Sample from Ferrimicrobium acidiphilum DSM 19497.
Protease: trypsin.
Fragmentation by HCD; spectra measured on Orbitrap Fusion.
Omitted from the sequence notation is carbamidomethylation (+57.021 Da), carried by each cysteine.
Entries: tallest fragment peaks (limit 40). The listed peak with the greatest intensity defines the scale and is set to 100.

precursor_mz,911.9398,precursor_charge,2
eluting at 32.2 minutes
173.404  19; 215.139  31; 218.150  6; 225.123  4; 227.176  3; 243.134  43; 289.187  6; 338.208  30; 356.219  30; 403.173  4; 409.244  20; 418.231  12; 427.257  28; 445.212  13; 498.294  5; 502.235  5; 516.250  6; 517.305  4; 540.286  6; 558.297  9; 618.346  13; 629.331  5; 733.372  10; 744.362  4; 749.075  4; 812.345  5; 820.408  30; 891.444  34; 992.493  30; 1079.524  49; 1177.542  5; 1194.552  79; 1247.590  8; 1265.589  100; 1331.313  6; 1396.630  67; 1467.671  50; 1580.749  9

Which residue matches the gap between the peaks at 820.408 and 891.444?
The spacing of 71.036 matches alanine (A), whose residue mass is 71.037.

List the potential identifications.
EILAMADSTASN(deam)TVEAAK
Assignment confidence: 99%

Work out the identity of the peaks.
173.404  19 ?; 215.139  31 a2; 218.150  6 y2; 225.123  4 b2-H2O; 227.176  3 int(IL); 243.134  43 b2; 289.187  6 y3; 338.208  30 b3-H2O; 356.219  30 b3; 403.173  4 ?; 409.244  20 b4-H2O; 418.231  12 y4; 427.257  28 b4; 445.212  13 ?; 498.294  5 ?; 502.235  5 ?; 516.250  6 ?; 517.305  4 ?; 540.286  6 b5-H2O; 558.297  9 b5; 618.346  13 y6; 629.331  5 b6; 733.372  10 y7; 744.362  4 b7; 749.075  4 ?; 812.345  5 ?; 820.408  30 y8; 891.444  34 y9; 992.493  30 y10; 1079.524  49 y11; 1177.542  5 ?; 1194.552  79 y12; 1247.590  8 ?; 1265.589  100 y13; 1331.313  6 ?; 1396.630  67 y14; 1467.671  50 y15; 1580.749  9 y16

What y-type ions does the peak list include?
y2, y3, y4, y6, y7, y8, y9, y10, y11, y12, y13, y14, y15 and y16.